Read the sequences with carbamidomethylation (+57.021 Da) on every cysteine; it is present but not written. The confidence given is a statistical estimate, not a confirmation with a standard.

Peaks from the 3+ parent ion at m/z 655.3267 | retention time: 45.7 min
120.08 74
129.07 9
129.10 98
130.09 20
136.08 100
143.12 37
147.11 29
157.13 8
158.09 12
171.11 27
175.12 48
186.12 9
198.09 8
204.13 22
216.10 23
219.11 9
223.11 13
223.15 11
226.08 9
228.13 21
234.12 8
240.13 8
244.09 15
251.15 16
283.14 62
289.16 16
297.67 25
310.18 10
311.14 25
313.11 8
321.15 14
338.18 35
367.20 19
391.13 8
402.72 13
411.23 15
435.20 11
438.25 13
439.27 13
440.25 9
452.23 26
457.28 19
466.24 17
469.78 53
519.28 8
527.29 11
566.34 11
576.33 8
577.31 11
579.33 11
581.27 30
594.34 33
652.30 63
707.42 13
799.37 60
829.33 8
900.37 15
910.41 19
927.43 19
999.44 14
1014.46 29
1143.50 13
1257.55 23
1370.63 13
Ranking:
1. KGGTLHLNESQFAENYR | 99%
Mass error: +1.8 ppm
Protein: Oligopeptide/dipeptide ABC transporter, periplasmic peptide-binding protein, putative (TDE_0985, Q73P15)
Precursor neutral mass: 1962.958 Da
Peak labels:
mz,ion
120.08,F immonium
136.08,Y immonium
158.09,y1-NH3+
175.12,y1+
186.12,b2+
198.09,internal-SQ-H2O
216.10,internal-SQ
219.11,internal-FA
223.15,internal-LH-CO
226.08,internal-NE-H2O
228.13,internal-LN
244.09,internal-NE
251.15,internal-LH
289.16,b6-NH3++
297.67,b6++
321.15,y2-NH3+
338.18,y2+
402.72,b8-NH3++
411.23,b8++
435.20,y3-NH3+
439.27,b5-H2O+
440.25,b5-NH3+
452.23,y3+
457.28,b5+
519.28,b10++
566.34,a6+
577.31,b6-NH3+
581.27,y4+
594.34,b6+
652.30,y5+
707.42,b7+
799.37,y6+
910.41,y7-NH3+
927.43,y7+
1014.46,y8+
1143.50,y9+
1257.55,y10+
1370.63,y11+

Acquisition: Taxon: Treponema denticola ATCC 35405. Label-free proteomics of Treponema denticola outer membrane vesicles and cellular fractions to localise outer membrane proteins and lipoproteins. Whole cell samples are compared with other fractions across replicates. Sample details: strain: ATCC 35405. Enzyme used for proteolysis: trypsin. Acquisition was done on Q Exactive.